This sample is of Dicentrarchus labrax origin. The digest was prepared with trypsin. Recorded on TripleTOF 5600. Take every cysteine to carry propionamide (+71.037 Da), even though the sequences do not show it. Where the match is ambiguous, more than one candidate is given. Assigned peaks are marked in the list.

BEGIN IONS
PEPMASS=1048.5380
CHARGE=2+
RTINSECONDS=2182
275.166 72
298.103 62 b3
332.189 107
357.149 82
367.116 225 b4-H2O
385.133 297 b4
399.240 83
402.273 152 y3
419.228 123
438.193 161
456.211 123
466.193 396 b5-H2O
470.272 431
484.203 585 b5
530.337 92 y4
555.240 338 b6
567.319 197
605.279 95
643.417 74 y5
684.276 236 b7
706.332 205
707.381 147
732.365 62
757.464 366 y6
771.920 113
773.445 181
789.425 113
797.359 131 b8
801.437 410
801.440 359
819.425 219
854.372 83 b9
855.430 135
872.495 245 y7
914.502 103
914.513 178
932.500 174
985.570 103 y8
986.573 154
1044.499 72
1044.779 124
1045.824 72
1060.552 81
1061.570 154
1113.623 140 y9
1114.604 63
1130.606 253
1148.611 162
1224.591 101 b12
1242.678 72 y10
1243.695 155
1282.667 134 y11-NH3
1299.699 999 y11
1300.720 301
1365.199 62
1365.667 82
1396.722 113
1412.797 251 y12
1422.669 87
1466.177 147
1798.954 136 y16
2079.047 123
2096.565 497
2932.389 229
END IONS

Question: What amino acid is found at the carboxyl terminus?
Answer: Lysine, i.e. K.

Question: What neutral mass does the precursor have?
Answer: 2095.061 Da, calculated as (m/z − 1.00728) × 2.

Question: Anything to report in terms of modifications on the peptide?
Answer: Yes, namely cyclisation to pyroglutamate on the N-terminus.

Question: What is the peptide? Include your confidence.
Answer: (-17.03)-QADSVAELGEQIDNLQRVK, probability 99%

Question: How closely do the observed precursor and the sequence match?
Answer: With a calculated m/z of 1048.5346, the error comes to +3.3 ppm.